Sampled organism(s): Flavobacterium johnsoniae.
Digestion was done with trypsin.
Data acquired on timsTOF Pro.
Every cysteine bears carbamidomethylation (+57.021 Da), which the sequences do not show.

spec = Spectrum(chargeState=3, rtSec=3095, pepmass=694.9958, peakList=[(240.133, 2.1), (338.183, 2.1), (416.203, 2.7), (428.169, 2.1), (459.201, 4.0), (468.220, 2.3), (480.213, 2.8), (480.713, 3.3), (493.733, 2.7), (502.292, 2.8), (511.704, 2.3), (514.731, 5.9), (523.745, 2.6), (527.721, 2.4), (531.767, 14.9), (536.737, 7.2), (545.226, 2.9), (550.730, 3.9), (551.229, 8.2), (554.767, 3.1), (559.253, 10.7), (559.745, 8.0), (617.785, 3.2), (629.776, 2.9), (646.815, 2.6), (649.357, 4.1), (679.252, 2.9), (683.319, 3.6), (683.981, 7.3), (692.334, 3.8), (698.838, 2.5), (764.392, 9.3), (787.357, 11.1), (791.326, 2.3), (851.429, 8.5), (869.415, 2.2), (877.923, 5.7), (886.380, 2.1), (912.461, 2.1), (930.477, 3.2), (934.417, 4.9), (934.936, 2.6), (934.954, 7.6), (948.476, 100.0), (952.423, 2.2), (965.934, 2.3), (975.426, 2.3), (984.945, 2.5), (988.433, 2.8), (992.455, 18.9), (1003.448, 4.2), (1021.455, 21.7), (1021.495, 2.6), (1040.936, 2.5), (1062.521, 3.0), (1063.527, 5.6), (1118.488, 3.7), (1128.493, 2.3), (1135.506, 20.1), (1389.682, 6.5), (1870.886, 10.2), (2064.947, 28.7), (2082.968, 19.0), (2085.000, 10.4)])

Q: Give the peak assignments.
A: 502.292 -> y4; 649.357 -> y5 +F; 764.392 -> y6 +D; 851.429 -> y7 +S; 948.476 -> y8 +P; 1062.521 -> y9 +N; 531.767 -> y9 2+; 934.936 -> y16 2+; 992.455 -> y17 2+ +D; 545.226 -> b5; 787.357 -> b7 +KN; 934.417 -> b8 +F; 1021.455 -> b9 +S; 1135.506 -> b10 +N; 930.477 -> y8-H2O; 459.201 -> b8-NH3 2+; 1003.448 -> b9-H2O; 1118.488 -> b10-NH3; 559.253 -> b10-H2O 2+; 559.745 -> b10-NH3 2+; 2082.968 -> prec

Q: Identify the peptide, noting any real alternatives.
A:
#1 VDDTNKNFSNPSDFNLQK: 99%

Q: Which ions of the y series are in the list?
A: y4, y5, y6, y7, y8, y9, y16 and y17.

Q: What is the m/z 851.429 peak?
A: m/z 851.429 represents y7, namely the last 7 residues (SDFNLQK), charge 1+.

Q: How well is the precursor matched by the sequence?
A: Taking 694.9957 as the calculated m/z, the error equals +0.1 ppm.

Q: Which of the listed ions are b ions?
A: b5, b7, b8, b9 and b10.